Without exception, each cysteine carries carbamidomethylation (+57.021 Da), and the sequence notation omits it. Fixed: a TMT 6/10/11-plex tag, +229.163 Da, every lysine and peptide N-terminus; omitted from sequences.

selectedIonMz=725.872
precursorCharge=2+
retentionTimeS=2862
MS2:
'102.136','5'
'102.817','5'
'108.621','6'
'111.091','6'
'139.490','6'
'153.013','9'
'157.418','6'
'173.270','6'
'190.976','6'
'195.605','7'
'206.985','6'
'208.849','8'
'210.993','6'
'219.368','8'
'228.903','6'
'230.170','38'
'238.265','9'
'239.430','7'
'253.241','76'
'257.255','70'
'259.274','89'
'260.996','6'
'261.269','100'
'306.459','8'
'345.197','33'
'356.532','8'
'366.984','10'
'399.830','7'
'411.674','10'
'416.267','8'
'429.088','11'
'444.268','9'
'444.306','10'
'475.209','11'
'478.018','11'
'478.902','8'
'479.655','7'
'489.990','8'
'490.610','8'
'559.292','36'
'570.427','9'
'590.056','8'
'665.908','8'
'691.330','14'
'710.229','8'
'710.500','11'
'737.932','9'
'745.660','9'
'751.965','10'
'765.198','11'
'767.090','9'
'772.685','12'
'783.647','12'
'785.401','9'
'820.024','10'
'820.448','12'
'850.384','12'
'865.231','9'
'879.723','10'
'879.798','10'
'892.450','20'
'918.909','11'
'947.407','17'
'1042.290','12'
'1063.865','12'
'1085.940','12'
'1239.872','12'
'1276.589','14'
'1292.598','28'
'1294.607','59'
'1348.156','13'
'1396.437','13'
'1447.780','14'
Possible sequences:
  DVDCGGNQK	highly likely, 90%
Elemental formula: C53[13C]8H101N15[15N]2O21S | Calculated monoisotopic mass: 1449.7288 Da | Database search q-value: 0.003 | Species: Mytilus galloprovincialis | Order not shown by the fragments: C4-N7, Q8-K9
Fragment assignments: 892.450: y6 | 345.197: b1 +D | 444.268: b2 +V | 559.292: b3 +D | 947.407: b7 | 416.267: a2 | 230.170: whole tag

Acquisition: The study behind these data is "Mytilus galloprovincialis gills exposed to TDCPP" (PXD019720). Species: Mytilus galloprovincialis. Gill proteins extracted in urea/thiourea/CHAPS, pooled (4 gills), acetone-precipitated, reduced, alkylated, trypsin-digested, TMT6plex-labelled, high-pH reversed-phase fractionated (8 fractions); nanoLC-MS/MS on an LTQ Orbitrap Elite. Sample details: run type: fraction series; material: gills; mixed conditions: control, solvent control (acetone) and TDCPP 10 µg/L at 7 and 28 days; extract: high pH reversed-phase peptide fraction; fraction: fraction 2. Cleaved with trypsin. Spectra were acquired on LTQ Orbitrap Elite.